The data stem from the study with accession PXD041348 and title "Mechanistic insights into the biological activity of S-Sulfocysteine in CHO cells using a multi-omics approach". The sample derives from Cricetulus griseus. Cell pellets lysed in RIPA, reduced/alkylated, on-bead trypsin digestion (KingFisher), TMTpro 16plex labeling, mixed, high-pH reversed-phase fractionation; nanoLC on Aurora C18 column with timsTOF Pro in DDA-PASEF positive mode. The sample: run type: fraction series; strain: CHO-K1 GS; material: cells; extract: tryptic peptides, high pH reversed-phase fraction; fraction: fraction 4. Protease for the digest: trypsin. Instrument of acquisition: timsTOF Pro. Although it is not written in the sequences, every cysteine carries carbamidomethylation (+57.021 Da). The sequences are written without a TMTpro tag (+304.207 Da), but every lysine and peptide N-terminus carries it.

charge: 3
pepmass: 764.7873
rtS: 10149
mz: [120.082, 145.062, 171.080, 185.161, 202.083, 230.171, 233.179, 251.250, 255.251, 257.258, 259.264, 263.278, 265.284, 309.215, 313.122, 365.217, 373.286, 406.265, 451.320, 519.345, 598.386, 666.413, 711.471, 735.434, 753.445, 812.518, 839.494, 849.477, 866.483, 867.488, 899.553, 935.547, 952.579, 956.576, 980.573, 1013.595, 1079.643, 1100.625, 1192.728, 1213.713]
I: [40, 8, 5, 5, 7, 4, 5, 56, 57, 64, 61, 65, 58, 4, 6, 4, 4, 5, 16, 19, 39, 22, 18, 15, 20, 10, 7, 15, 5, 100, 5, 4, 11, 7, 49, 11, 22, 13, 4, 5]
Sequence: TLFSNIVLSGGSTLFK
Certainty: near certain, 99%
Molecular formula: C94[13C]14H176N20[15N]4O29
Monoisotopic mass: 2291.3386 Da
Error: +0.6 ppm
Explained intensity: 54%
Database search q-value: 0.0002
Protein: ARP1 actin-related protein 1A, centractin alpha (Actr1a, G3HXW9)
Residues: 293-308
Protein's organism: Cricetulus griseus
Neutral mass: 2291.340 Da
Order taken from the database: none
Annotated peaks:
| m/z | ion |
|---|---|
| 120.082 | immonium F |
| 145.062 | int. SG |
| 202.083 | int. SN |
| 406.265 | b1 |
| 451.320 | y1 |
| 519.345 | b2 |
| 598.386 | y2 |
| 666.413 | b3 |
| 711.471 | y3 |
| 735.434 | b4-H2O |
| 753.445 | b4 |
| 812.518 | y4 |
| 839.494 | a5 |
| 849.477 | b5-H2O |
| 867.488 | b5 |
| 899.553 | y5 |
| 952.579 | a6 |
| 956.576 | y6 |
| 980.573 | b6 |
| 1013.595 | y7 |
| 1079.643 | b7 |
| 1100.625 | y8 |
| 1192.728 | b8 |
| 1213.713 | y9 |